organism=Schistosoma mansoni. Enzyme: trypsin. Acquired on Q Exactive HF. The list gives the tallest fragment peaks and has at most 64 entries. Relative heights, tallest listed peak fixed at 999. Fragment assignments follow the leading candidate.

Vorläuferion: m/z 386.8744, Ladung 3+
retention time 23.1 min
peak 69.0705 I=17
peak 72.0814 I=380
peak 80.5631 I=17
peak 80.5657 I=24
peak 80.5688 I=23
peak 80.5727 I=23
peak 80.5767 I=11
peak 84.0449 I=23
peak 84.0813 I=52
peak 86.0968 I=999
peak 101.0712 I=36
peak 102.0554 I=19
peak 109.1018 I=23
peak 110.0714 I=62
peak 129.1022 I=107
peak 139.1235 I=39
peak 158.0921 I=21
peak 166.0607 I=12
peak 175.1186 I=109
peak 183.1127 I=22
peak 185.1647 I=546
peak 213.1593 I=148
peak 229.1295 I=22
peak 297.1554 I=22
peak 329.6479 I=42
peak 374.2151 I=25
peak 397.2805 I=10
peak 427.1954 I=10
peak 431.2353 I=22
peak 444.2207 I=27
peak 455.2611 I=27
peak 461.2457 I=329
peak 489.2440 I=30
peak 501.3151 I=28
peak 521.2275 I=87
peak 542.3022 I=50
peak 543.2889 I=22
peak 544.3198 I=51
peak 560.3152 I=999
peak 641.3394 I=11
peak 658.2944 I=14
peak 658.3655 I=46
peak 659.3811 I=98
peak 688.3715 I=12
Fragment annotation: L/I immonium (86.10), y(1) (175.12), K-NH3 immonium (84.08), y(4) (489.24), E-H2O immonium (84.04), y(2)-NH3 (229.13), y(1)-NH3 (158.09), E immonium (102.06), y(6) (688.37)
Proposed peptide: LEDLKAENAR
Confidence in the match: good
Mods: none | Molecular formula: C48H83N15O18 | Calculated monoisotopic mass: 1157.6041 Da | Share of listed intensity explained: 27% | From protein: Leucine-rich repeat flightless-interacting protein 2 (A0A5K4F4D7) | Taxon: Schistosoma mansoni | Observed mass: 1157.601 Da | Residues whose order the peaks leave open: L1-L4, K5-A6, E7-A9
Apparently also in the isolation window: LVVSQAR, charge 2, m/z 386.74; its peaks: b(2) (213.16), y(3) (374.22), y(4) (461.25), y(5) (560.32), y(6) (659.38)